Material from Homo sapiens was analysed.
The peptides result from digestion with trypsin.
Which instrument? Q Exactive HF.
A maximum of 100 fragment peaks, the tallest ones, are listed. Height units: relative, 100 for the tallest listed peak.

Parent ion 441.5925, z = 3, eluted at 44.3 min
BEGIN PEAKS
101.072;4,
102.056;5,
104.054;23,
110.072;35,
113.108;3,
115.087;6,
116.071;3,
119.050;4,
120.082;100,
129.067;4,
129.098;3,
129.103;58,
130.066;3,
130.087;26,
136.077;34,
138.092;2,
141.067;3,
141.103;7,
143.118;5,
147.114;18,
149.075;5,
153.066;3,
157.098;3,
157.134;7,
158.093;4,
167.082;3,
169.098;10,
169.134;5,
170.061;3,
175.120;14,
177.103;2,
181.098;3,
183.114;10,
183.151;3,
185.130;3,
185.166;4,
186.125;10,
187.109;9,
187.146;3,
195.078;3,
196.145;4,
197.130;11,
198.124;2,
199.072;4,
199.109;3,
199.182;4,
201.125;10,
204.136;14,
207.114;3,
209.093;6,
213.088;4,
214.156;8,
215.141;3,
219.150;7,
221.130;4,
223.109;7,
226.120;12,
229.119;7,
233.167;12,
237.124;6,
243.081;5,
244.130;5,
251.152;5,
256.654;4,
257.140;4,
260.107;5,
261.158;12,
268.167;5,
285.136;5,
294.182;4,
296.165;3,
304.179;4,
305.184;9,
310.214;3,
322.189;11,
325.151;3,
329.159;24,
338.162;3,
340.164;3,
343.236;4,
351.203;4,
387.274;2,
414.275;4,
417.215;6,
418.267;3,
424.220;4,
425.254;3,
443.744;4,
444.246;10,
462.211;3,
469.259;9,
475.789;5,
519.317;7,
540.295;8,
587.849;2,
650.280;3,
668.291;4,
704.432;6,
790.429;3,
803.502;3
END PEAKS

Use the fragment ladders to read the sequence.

From precursor m/z 441.5925 and charge 3+, the neutral mass comes to 1321.756 Da.

y-ion series, C-terminus onward, starting at 19.018 (water plus a proton):
y1 147.114: +128.096 = K
y2 204.136: +57.022 = G
y3 305.184: +101.048 = T
y4 418.267: +113.083 = L/I
y5 519.317: +101.050 = T
y6 704.432: +185.115 = K(+57.02)
y7 803.502: +99.070 = V
MH+ exceeds the last y ion by 519.26, corresponding to a stretch that the mass alone does not identify

Putting the steps together: <519.26>VK(cam)TLTGK. This is not a full sequence. Any L could be I.

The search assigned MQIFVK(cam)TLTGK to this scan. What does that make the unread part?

The gap of 519.26 is MQIF, calculated 519.252.
Peptide mass: 1321.743 Da (calculated).

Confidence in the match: 90%
Explained peaks:
101.072,imm Q
104.054,imm M
120.082,imm F
129.103,y1-H2O
130.087,y1-NH3
147.114,y1
186.125,y2-H2O
187.109,y2-NH3
201.125,y4-NH3(2+)
204.136,y2
243.081,b2-NH3
260.107,b2
305.184,y3
418.267,y4
444.246,b7-H2O(2+)
475.789,y8(2+)
519.317,y5
587.849,y10-NH3(2+)
704.432,y6
803.502,y7